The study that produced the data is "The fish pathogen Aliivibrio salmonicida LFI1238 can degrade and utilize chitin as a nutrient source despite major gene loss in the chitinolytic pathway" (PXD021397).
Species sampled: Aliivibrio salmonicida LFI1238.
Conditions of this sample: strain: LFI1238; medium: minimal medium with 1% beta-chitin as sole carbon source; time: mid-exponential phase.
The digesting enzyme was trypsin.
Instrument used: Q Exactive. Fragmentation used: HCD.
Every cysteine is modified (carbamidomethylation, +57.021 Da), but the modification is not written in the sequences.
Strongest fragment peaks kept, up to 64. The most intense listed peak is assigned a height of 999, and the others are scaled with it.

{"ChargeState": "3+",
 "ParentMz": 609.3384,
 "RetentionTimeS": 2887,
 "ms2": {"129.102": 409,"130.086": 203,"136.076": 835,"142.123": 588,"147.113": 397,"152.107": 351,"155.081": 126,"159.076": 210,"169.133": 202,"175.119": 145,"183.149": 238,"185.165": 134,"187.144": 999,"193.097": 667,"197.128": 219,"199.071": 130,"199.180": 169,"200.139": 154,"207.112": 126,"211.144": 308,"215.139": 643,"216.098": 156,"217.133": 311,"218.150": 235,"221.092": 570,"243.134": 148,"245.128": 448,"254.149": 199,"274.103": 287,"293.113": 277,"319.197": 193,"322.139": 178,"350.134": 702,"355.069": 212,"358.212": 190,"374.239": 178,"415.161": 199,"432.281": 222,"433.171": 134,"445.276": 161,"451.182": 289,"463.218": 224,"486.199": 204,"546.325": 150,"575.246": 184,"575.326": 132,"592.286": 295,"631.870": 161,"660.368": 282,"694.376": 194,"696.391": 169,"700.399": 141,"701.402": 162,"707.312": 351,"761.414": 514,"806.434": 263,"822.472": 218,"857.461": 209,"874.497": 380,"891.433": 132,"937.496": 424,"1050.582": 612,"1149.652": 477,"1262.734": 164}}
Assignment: LTGYEIVLDKFDLTAK, 99%
Modified residues: none
Molecular formula: C85H136N18O26
Intensity explained: 48%
Backbone bonds with an ion: 12 of 15
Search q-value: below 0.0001
Neutral mass: 1824.993 Da
Residues the ladder does not order: L1-T2, G3-Y4, F11-D12
Assigned peaks: y1 = 147.113; y2 = 218.150; y3 = 319.197; y4 = 432.281; y6 = 694.376; y7 = 822.472; y8 = 937.496; y9 = 1050.582; y10 = 1149.652; y10 2+ = 575.326; y11 = 1262.734; y11 2+ = 631.870; y12 2+ = 696.391; y14 2+ = 806.434; b2 = 215.139; y1-H2O = 129.102; y1-NH3 = 130.086; y2-H2O = 200.139; b2-H2O = 197.128; b3-H2O = 254.149; a2 = 187.144; internal-TGY = 322.139; internal-GYE = 350.134; internal-TGYE = 451.182; internal-GYEI = 463.218; Imm-Y = 136.076